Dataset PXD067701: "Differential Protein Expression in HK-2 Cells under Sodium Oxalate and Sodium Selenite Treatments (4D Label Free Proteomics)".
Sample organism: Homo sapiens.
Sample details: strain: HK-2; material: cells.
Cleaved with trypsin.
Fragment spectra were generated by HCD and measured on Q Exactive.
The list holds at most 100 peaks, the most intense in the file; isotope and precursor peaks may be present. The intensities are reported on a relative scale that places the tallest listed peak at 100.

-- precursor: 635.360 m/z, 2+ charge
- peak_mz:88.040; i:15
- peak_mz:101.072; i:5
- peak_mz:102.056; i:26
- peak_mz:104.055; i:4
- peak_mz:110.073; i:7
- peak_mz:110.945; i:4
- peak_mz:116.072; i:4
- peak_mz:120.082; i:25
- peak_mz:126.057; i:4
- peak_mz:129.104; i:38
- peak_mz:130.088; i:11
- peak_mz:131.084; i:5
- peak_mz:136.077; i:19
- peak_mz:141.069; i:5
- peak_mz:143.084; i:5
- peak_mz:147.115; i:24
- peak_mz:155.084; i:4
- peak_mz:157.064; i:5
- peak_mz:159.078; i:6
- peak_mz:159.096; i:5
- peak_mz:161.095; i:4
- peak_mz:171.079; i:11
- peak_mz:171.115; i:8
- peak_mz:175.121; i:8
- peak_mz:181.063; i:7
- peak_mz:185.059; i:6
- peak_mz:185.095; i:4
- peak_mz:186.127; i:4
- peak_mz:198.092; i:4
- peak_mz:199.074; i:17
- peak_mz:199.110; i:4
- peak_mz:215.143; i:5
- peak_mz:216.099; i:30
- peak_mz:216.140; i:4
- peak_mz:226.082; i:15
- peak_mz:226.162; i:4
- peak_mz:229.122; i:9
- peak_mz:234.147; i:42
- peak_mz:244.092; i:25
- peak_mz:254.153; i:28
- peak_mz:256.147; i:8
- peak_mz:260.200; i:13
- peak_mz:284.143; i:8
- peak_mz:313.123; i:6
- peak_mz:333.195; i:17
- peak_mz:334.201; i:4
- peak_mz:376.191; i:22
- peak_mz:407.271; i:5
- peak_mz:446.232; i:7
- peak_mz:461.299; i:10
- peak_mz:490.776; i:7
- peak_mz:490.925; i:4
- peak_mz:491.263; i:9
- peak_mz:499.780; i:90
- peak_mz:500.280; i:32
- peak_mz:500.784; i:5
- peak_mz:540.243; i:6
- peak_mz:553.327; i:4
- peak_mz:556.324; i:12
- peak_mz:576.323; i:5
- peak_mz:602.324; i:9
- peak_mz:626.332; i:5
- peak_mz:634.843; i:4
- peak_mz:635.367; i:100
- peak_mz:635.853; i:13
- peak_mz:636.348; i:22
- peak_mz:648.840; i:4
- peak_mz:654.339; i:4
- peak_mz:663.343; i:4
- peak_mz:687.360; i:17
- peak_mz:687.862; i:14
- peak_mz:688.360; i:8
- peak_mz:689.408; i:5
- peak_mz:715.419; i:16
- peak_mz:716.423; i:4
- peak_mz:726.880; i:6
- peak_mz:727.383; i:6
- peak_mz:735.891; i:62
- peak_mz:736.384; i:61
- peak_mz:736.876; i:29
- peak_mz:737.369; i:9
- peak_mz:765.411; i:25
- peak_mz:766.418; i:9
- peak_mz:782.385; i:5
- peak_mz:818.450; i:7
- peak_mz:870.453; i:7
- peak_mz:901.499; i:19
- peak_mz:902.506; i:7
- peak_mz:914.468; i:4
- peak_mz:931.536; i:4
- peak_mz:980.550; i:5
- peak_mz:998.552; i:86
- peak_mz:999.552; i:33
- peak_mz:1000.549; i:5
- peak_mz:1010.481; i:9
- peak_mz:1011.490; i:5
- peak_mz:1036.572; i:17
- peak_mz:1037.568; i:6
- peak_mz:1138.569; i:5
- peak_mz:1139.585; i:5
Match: GTLPWLRPDSK
Probability: 0.99
Next best: nothing close
Modifications: none
Intensity explained: 41%
Organism: Homo sapiens
Residues the ladder does not order: G1-T2, L6-R7, P8-D9
Annotated peaks:
mz,ion
88.040,immonium D
129.104,y1-H2O+
130.088,y1-NH3+
131.084,a2+
141.069,b2-H2O+
147.115,y1+
159.078,b2+
159.096,immonium W
234.147,y2+
254.153,b3-H2O+
446.232,y4+
490.776,y8-H2O++
491.263,y8-NH3++
499.780,y8++
500.280,y8++ iso1
500.784,y8++ iso2
553.327,internal-PWLR
556.324,y9++
715.419,y6+
716.423,y6+ iso1
765.411,internal-PWLRPD
766.418,internal-PWLRPD iso1
901.499,y7+
902.506,y7+ iso1
980.550,y8-H2O+
998.552,y8+
999.552,y8+ iso1
1000.549,y8+ iso2
1036.572,b9+
1037.568,b9+ iso1